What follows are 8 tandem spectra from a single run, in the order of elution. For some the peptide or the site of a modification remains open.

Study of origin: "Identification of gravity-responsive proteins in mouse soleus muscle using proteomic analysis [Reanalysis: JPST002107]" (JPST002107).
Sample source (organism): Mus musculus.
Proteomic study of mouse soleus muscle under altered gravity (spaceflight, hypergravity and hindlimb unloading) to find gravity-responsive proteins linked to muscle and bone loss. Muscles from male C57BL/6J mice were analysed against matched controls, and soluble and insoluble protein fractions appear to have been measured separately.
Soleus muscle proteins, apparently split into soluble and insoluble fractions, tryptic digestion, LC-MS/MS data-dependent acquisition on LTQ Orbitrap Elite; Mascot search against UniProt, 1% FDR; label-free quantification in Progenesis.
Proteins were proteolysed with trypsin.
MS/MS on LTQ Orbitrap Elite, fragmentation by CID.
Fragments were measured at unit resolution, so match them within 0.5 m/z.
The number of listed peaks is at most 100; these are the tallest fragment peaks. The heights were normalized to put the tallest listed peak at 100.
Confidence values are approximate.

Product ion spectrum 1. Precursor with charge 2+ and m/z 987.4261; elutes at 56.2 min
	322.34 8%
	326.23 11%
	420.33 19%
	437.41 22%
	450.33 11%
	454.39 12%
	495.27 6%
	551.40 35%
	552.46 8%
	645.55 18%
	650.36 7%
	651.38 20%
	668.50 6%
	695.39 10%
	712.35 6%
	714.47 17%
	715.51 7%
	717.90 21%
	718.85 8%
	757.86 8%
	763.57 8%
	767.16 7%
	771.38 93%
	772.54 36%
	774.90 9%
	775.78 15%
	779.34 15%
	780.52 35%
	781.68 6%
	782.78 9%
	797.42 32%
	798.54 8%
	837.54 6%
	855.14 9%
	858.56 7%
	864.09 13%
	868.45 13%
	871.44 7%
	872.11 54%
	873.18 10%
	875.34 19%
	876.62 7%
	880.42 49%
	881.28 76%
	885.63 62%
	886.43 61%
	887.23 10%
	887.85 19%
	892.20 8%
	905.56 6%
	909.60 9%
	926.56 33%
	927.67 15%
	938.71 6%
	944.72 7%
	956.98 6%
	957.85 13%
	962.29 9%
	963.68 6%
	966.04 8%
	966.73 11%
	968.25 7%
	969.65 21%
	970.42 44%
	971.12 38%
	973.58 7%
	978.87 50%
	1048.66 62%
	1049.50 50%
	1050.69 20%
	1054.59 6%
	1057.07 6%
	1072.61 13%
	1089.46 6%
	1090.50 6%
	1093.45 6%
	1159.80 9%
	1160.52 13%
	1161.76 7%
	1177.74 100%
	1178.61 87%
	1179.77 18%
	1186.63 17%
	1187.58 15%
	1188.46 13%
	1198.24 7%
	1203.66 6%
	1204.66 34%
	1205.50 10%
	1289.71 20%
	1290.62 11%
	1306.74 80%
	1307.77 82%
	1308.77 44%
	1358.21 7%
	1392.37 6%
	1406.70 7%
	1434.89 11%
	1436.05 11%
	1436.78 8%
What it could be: no reliable match

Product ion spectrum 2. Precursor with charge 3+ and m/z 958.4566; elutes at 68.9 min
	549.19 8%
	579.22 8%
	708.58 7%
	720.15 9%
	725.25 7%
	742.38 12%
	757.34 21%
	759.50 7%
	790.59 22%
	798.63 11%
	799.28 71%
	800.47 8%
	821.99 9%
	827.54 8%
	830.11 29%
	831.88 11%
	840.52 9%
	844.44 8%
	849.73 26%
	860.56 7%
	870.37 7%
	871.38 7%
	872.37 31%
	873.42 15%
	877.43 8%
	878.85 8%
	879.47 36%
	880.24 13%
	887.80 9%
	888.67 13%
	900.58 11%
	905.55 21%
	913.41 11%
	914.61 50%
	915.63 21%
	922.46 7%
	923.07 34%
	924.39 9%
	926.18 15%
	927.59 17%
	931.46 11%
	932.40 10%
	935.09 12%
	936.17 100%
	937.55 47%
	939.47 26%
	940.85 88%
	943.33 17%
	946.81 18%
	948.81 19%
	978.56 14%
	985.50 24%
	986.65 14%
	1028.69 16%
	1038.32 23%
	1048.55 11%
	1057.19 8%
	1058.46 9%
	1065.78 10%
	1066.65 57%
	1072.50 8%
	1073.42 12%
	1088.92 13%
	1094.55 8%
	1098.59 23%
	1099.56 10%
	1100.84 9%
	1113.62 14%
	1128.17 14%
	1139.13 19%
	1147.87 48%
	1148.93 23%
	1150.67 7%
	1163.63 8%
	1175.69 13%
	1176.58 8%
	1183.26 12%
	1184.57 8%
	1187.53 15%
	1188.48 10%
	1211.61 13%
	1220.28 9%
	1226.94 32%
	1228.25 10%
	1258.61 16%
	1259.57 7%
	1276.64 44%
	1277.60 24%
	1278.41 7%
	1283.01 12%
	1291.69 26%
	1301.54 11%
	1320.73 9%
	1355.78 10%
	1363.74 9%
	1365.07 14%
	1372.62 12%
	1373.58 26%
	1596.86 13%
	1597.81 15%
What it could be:
1. KYESAYGTQFTPC(cam)QLLLDHANNSSK with an M+1 precursor | 60%
2. KYESAYGTQ(deam)FTPC(cam)QLLLDHANNSSK | 15%
3. KYESAYGTQFTPC(cam)Q(deam)LLLDHANNSSK | 10%
Fragment matches (first sequence):
m/z 799.28: b7 or y14++
m/z 1147.87: y20++
m/z 1276.64: b11 or b22++
m/z 923.07: y16++
m/z 1226.94: y22++
m/z 872.37: y8
m/z 849.73: y15++
m/z 1373.58: b12
m/z 985.50: y9
m/z 1098.59: y10
m/z 757.34: y7
m/z 1258.61: b11-H2O
m/z 873.42: y8 isotope
m/z 1597.81: y14 isotope
m/z 986.65: y9 isotope
m/z 1211.61: y11
m/z 1596.86: y14
m/z 742.38: b6
m/z 1183.26: y21++
m/z 1372.62: y24++
m/z 1099.56: y10 isotope
m/z 1363.74: b24++ or y24-H2O++
m/z 1058.46: b18++
m/z 878.85: b15-H2O++
m/z 579.22: b5
m/z 549.19: y5
m/z 725.25: b6-NH3

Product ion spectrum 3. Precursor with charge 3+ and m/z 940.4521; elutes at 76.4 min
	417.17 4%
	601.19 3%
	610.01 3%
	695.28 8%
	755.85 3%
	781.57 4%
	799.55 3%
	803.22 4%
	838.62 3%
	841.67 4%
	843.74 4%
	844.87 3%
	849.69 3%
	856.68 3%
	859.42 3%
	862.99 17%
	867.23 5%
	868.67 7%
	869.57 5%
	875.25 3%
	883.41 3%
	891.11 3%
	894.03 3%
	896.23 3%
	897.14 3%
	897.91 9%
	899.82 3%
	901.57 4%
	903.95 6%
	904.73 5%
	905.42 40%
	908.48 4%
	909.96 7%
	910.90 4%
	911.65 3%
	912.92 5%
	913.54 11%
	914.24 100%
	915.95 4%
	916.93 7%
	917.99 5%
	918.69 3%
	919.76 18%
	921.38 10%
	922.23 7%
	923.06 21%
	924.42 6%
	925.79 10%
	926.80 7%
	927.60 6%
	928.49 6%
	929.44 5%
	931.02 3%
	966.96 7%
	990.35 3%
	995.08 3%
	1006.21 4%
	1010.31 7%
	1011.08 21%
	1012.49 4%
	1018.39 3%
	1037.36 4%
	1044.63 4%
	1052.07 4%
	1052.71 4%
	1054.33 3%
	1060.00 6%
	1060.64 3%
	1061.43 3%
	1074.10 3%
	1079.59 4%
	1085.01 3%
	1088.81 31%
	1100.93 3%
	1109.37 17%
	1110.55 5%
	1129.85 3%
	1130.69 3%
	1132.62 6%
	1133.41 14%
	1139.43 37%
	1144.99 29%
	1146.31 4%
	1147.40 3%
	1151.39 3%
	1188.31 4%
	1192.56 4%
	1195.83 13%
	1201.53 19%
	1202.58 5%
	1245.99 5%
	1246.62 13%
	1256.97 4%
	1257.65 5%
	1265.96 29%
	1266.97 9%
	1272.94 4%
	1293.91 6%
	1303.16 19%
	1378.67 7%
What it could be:
1. TILTLTGVSSLEDVKSNQ(deam)ESDC(cam)M(ox)FK | 55%
2. TILTLTGVSSLEDVKSN(deam)QESDC(cam)M(ox)FK | 15%
3. TILTLTGVSSLEDVKSNQESDC(cam)M(ox)FK with an M+1 precursor | 15%
Fragment matches (first sequence):
m/z 914.24: y7-H2O
m/z 1139.43: y20++
m/z 1088.81: y19++
m/z 1011.08: y17++
m/z 1303.16: y23++
m/z 1246.62: y22++
m/z 1195.83: y21++
m/z 1061.43: y8
m/z 601.19: y4
m/z 799.55: b8

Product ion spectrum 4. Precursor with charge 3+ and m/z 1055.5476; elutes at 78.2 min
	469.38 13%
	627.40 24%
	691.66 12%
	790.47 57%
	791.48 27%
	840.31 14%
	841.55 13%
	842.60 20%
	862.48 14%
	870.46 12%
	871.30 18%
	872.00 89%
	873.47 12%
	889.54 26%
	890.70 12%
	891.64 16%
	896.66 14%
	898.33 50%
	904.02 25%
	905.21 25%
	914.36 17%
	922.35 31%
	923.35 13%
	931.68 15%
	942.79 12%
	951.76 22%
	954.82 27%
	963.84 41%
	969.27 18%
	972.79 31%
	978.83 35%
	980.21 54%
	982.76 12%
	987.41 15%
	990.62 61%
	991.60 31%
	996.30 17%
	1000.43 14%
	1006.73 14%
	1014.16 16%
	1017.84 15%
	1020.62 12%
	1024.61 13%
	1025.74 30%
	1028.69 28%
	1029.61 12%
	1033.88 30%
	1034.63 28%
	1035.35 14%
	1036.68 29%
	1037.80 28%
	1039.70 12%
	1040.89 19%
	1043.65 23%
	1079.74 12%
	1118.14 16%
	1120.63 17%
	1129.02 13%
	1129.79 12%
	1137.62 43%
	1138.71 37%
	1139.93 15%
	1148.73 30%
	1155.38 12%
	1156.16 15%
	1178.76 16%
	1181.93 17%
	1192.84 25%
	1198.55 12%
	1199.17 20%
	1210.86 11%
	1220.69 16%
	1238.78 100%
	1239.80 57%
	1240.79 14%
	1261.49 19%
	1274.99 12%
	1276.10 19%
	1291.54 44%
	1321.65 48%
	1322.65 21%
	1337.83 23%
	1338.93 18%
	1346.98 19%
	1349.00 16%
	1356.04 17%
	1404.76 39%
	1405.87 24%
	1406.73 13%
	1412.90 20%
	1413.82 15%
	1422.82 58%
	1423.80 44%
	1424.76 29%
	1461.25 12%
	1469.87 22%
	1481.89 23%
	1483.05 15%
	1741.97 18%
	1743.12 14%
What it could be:
1. ILLDQGQTHSVETPYGSVTFTVYGTPKPK with an M+1 precursor | 15%
2. ILLDQGQ(deam)THSVETPYGSVTFTVYGTPKPK | 15%
Fragment matches (first sequence):
m/z 1238.78: y11
m/z 990.62: y9
m/z 1422.82: b13
m/z 1239.80: y11 isotope
m/z 790.47: y7
m/z 980.21: y27+++
m/z 1321.65: b12
m/z 1423.80: b13 isotope
m/z 1291.54: y24++
m/z 1137.62: y10
m/z 963.84: b18++
m/z 1404.76: b13-H2O
m/z 1138.71: y10 isotope
m/z 922.35: y17++
m/z 991.60: y9 isotope
m/z 1424.76: y13
m/z 791.48: y7 isotope
m/z 889.54: y8
m/z 627.40: y6
m/z 1405.87: b13-H2O isotope
m/z 1337.83: y12
m/z 1481.89: y14
m/z 1322.65: b12 isotope
m/z 1412.90: y26++
m/z 1741.97: y16
m/z 1338.93: y12 isotope
m/z 1120.63: y10-NH3
m/z 1014.16: b19++
m/z 1178.76: b22-H2O++
m/z 1220.69: y11-H2O
m/z 1483.05: y14 isotope
m/z 1743.12: y16 isotope
m/z 469.38: y4
m/z 1079.74: y20++
m/z 890.70: y8 isotope
m/z 1198.55: y22++
m/z 870.46: b16++

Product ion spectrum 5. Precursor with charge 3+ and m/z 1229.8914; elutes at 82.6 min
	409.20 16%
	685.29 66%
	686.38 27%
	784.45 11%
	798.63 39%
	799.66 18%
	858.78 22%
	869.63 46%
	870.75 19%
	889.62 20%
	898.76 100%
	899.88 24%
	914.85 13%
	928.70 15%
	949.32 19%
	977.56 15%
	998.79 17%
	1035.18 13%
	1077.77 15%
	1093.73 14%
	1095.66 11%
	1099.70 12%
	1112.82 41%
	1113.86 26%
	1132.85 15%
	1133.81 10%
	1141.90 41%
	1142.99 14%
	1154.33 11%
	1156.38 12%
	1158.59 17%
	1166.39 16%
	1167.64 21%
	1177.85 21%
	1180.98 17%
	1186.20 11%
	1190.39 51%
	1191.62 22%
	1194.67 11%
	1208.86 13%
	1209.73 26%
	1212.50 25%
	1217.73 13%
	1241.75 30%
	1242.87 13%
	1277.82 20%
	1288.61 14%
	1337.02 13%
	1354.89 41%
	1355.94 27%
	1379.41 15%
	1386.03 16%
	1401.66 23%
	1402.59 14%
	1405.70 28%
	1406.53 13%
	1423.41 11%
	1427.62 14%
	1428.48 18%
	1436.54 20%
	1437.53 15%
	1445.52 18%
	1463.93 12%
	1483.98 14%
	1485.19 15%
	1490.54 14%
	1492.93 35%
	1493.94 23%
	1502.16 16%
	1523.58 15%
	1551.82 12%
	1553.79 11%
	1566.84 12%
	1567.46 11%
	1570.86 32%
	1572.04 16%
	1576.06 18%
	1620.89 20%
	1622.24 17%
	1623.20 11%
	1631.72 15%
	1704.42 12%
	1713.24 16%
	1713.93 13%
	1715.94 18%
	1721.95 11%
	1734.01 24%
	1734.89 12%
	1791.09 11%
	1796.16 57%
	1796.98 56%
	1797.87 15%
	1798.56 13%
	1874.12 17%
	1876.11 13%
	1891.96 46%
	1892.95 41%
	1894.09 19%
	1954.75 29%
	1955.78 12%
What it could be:
1. TFHEASEDC(cam)ISQGGTLGTPQ(deam)SELENEALFEYAR | 85%
2. TFHEASEDC(cam)ISQ(deam)GGTLGTPQSELENEALFEYAR | 5%
The peaks do not settle the modification site.
Fragment matches (first sequence):
m/z 685.29: y5
m/z 1190.39: b10 or y32-H2O+++
m/z 1891.96: b18
m/z 869.63: y7
m/z 1112.82: y9
m/z 1354.89: y11
m/z 1892.95: b18 isotope
m/z 798.63: y6
m/z 1570.86: y13
m/z 1241.75: y10
m/z 1405.70: b12
m/z 686.38: y5 isotope
m/z 1355.94: y11 isotope
m/z 1734.01: b16
m/z 1167.64: b22++
m/z 1620.89: b15
m/z 1277.82: b11
m/z 870.75: y7 isotope
m/z 799.66: y6 isotope
m/z 1576.06: b29++
m/z 998.79: y8
m/z 409.20: y3
m/z 1502.16: b28++
m/z 1572.04: y13 isotope
m/z 1483.98: y12
m/z 1288.61: b24++
m/z 1242.87: y10 isotope
m/z 1406.53: b12 isotope
m/z 1551.82: y28++
m/z 1734.89: b16 isotope
m/z 1791.09: b17
m/z 1095.66: y9-NH3
m/z 1721.95: b31++
m/z 784.45: b7-H2O

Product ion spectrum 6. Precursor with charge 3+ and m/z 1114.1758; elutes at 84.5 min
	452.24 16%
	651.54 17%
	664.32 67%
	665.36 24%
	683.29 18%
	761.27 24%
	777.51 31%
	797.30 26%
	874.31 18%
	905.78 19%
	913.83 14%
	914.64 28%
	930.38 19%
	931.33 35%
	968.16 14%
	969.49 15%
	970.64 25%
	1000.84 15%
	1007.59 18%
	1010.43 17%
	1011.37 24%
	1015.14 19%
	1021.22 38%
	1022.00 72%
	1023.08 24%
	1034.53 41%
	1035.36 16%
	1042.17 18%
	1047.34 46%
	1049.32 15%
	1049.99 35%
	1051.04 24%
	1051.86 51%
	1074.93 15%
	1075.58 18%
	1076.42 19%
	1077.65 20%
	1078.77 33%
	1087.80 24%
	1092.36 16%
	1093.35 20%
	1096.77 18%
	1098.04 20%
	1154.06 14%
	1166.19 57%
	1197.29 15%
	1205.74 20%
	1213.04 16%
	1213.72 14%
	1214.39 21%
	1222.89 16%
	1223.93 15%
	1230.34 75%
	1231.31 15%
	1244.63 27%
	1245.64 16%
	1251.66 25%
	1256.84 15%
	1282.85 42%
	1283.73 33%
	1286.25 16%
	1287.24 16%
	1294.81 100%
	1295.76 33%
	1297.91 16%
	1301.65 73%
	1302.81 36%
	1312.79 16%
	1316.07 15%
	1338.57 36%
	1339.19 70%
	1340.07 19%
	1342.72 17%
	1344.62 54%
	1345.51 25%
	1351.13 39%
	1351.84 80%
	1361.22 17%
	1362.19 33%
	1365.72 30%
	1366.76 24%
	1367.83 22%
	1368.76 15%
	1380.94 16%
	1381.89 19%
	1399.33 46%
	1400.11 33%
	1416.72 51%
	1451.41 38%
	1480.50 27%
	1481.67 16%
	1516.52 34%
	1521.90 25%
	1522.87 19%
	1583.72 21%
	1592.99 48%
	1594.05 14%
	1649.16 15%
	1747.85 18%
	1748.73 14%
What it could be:
1. DIC(cam)SKYFYDQC(cam)PAVAGYGPIEQLPDYNR with an M+1 precursor | 90%
Fragment matches:
m/z 1301.65: y11
m/z 664.32: y5
m/z 1592.99: y14
m/z 1034.53: y8
m/z 1338.57: b23++
m/z 1302.81: y11 isotope
m/z 777.51: y6
m/z 1480.50: b11
m/z 1244.63: y10
m/z 797.30: y14++
m/z 1521.90: y13
m/z 665.36: y5 isotope
m/z 1077.65: b8
m/z 1522.87: y13 isotope
m/z 1747.85: b14
m/z 874.31: b14++
m/z 651.54: y11++
m/z 1010.43: y18++
m/z 1245.64: y10 isotope
m/z 1481.67: b11 isotope
m/z 1035.36: y8 isotope
m/z 452.24: y3
m/z 1074.93: y19++
m/z 1213.72: y21++
m/z 1594.05: y14 isotope
m/z 1748.73: b14 isotope

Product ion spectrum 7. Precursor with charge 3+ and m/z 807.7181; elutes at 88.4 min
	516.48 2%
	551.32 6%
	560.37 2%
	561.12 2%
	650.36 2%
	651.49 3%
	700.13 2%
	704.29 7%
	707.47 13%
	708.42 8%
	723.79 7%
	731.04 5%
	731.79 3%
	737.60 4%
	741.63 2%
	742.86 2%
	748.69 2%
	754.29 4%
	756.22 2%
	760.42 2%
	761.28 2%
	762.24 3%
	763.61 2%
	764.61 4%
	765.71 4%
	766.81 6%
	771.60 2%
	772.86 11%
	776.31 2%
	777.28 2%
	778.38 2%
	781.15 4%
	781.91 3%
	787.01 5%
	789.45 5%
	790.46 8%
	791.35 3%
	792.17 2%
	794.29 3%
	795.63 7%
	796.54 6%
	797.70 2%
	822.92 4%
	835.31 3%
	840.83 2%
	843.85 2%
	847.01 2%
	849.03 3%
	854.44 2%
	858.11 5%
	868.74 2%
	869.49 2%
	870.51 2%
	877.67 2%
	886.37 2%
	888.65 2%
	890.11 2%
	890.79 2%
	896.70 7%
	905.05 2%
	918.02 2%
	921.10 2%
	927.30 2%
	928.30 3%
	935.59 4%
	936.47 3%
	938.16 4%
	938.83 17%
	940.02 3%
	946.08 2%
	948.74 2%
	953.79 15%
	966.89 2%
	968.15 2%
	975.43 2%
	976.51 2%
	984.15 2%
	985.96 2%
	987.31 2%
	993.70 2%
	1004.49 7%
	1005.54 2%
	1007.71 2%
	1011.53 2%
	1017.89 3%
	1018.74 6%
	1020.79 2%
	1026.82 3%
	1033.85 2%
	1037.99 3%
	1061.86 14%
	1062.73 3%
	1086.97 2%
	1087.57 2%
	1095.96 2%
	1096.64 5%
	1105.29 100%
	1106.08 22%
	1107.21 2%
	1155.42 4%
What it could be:
1. LVSSENFDDYMK(cam)EVGVGFATR | 45%
2. LVSSENFDDYM(cam)KEVGVGFATR | 15%
3. LVSSENFDDYMKE(cam)VGVGFATR | 10%
The peaks do not settle the modification site.
Fragment matches (first sequence):
m/z 1105.29: y19++
m/z 953.79: y16++
m/z 1061.86: y18++
m/z 707.47: y7
m/z 708.42: y7 isotope
m/z 551.32: y5
m/z 935.59: y9
m/z 936.47: y9 isotope

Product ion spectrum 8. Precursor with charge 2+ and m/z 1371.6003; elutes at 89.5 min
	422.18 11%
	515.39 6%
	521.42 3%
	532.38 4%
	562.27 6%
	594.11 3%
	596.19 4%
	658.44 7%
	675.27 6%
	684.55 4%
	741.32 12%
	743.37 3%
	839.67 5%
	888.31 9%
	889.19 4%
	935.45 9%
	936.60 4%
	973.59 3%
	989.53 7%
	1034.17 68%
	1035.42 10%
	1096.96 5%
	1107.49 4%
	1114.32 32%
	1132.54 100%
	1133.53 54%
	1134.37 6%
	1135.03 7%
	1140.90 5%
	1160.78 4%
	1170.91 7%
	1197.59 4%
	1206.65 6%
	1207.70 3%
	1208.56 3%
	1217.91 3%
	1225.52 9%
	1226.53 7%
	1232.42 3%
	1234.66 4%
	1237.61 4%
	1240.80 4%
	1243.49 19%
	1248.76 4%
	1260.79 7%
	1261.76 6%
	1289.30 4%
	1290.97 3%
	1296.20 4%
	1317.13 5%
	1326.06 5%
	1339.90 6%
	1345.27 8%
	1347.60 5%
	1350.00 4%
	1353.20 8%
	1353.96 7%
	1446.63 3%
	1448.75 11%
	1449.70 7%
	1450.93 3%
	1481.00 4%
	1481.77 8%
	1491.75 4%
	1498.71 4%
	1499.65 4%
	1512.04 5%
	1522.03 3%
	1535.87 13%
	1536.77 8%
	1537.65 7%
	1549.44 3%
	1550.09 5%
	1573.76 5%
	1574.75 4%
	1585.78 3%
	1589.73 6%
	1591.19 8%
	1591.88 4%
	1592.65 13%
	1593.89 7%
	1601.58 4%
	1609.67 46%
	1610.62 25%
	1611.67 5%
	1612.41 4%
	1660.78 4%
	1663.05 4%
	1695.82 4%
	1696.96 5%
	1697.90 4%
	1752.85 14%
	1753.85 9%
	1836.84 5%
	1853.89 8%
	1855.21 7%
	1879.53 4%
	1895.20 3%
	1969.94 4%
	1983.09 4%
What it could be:
1. LC(cam)QLC(cam)PGC(cam)GC(cam)SSTQPFFGYVGAFK with an M+1 precursor | 90%
Fragment matches:
m/z 1132.54: y10
m/z 1034.17: y19++
m/z 1133.53: y10 isotope
m/z 1609.67: b14
m/z 1114.32: y20++
m/z 1610.62: b14 isotope
m/z 1243.49: y11-NH3
m/z 1752.85: y16
m/z 1592.65: b14-NH3
m/z 1535.87: y14
m/z 741.32: y7
m/z 422.18: y4
m/z 1448.75: y13
m/z 1753.85: y16 isotope
m/z 888.31: y8
m/z 1225.52: y22-H2O++
m/z 1853.89: b16
m/z 1481.77: b13
m/z 1536.77: y14 isotope
m/z 658.44: b5-NH3
m/z 989.53: b8
m/z 1260.79: y11
m/z 1449.70: y13 isotope
m/z 675.27: b5
m/z 1206.65: b10
m/z 1261.76: y11 isotope
m/z 515.39: b4
m/z 1836.84: b16-NH3
m/z 889.19: y8 isotope
m/z 684.55: y6
m/z 1969.94: y18
m/z 1695.82: y15
m/z 521.42: y5
m/z 1207.70: b10 isotope